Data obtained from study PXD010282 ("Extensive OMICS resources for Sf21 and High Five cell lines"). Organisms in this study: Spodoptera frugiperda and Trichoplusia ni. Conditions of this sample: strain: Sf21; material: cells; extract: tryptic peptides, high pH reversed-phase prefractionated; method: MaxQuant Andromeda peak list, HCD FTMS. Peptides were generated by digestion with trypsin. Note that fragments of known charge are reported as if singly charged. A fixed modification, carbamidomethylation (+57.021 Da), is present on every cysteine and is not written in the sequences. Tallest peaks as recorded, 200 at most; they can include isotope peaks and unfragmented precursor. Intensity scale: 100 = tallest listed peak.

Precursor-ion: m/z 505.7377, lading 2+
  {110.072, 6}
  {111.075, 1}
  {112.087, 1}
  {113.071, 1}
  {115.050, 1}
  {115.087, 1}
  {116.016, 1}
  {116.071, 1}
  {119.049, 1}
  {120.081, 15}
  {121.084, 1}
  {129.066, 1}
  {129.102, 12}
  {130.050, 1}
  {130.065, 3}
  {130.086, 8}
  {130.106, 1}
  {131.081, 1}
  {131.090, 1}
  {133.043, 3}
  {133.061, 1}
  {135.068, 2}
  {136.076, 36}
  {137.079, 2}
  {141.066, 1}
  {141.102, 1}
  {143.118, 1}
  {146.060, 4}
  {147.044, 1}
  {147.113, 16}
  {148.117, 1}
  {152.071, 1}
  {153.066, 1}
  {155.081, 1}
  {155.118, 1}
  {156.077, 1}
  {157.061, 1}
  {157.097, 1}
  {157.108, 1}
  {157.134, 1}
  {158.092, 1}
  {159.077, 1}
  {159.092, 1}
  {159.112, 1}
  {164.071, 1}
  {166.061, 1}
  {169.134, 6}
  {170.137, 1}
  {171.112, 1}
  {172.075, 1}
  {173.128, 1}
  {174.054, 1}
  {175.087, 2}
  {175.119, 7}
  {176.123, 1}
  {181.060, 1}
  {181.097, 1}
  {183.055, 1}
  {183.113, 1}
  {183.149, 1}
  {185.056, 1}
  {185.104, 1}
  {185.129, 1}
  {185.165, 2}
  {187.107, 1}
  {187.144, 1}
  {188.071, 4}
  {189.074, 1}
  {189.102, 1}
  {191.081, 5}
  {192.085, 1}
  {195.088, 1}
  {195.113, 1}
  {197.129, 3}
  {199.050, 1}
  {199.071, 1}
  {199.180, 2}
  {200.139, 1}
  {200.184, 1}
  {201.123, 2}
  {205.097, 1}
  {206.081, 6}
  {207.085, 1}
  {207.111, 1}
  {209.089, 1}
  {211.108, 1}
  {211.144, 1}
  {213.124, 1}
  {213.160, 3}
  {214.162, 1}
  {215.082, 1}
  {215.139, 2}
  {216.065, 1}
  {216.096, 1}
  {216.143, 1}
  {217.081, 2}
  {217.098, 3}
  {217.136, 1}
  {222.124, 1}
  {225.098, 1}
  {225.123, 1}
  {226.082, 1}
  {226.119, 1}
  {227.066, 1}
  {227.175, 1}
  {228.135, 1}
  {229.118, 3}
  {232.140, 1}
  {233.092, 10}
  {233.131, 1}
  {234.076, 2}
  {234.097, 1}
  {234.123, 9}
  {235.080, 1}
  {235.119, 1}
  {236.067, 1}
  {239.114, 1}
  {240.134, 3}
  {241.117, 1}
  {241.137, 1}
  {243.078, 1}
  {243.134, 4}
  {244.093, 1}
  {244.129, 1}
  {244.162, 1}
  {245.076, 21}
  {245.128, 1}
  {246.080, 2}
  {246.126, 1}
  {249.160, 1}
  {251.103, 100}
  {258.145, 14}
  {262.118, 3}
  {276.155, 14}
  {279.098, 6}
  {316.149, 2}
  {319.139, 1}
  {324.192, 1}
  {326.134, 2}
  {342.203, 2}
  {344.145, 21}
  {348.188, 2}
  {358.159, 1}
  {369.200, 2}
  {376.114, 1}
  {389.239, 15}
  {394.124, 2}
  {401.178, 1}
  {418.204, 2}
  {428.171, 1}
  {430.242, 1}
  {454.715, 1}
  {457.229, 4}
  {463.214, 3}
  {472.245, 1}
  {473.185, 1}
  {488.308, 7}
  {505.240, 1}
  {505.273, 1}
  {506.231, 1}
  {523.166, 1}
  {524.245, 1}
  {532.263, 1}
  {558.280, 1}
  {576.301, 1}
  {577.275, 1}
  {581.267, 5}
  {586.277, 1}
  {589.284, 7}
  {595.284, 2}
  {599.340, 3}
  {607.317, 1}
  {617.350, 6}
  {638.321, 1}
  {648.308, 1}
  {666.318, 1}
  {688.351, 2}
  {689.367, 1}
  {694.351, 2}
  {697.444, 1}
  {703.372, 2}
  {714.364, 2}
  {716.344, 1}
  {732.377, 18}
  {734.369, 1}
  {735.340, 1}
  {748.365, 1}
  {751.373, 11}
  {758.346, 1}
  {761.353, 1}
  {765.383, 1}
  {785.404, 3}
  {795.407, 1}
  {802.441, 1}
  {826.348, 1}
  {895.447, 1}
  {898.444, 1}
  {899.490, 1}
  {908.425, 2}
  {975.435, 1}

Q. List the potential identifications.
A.
  DYDEVLEK: 0.99

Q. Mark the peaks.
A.
147.11	y1+
276.16	y2+
389.24	y3+
488.31	y4+
617.35	y5+
732.38	y6+
895.45	y7+
279.10	b2+
394.12	b3+
523.17	b4+
129.10	y1-H2O+
130.09	y1-NH3+
258.15	y2-H2O+
599.34	y5-H2O+
714.36	y6-H2O+
376.11	b3-H2O+
251.10	a2+
185.17	int. VL-CO
201.12	int. EV-CO
211.11	int. EV-H2O
213.16	int. VL
215.14	int. LE-CO
217.08	int. DE-CO
225.12	int. LE-H2O
227.07	int. DE-H2O
229.12	int. EV
243.13	int. LE
245.08	int. DE
324.19	int. EVL-H2O
326.13	int. DEV-H2O
342.20	int. EVL
344.15	int. DEV
457.23	int. DEVL
136.08	Imm-Y
131.09	y1-NH3+ isotope
137.08	Imm-Y isotope
148.12	y1+ isotope
214.16	int. VL isotope
216.14	int. LE-CO isotope
246.08	int. DE isotope

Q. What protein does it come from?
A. Prolyl endopeptidase (LOC118272280, A0A9R0EM49, Spodoptera frugiperda), residues 223 to 230 (other genes whose proteins hold it: 1).

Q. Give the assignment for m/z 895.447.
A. That peak, m/z 895.447, is y7+: the last 7 residues (YDEVLEK), charge 1+.